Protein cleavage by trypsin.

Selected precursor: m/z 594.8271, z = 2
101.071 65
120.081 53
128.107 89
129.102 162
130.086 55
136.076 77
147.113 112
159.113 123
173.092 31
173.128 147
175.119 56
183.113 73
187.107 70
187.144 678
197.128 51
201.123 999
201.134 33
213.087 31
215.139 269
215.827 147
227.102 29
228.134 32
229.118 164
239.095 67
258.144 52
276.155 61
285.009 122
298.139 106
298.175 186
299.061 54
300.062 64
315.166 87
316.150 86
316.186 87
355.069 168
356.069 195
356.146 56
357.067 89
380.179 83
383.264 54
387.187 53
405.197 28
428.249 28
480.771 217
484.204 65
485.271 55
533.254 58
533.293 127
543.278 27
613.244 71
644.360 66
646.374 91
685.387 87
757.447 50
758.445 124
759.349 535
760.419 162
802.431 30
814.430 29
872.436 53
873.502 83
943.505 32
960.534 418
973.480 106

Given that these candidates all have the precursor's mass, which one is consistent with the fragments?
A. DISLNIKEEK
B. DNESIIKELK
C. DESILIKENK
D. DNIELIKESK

A
Matched b and y ion counts: 12 for A, 1 for B, 1 for C and 1 for D.

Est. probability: 99%
What each peak is: {"129.102": "y1-H2O", "130.086": "y1-NH3", "147.113": "y1", "201.123": "a2", "229.118": "b2", "258.144": "y2-H2O", "276.155": "y2", "298.139": "b3-H2O", "315.166": "internal SLN", "316.150": "b3", "387.187": "y3-H2O", "405.197": "y3", "428.249": "y7-H2O++", "480.771": "y8++", "485.271": "internal NIKE", "533.293": "y4", "543.278": "b5", "646.374": "y5", "760.419": "y6", "873.502": "y7", "943.505": "y8-NH3", "960.534": "y8"}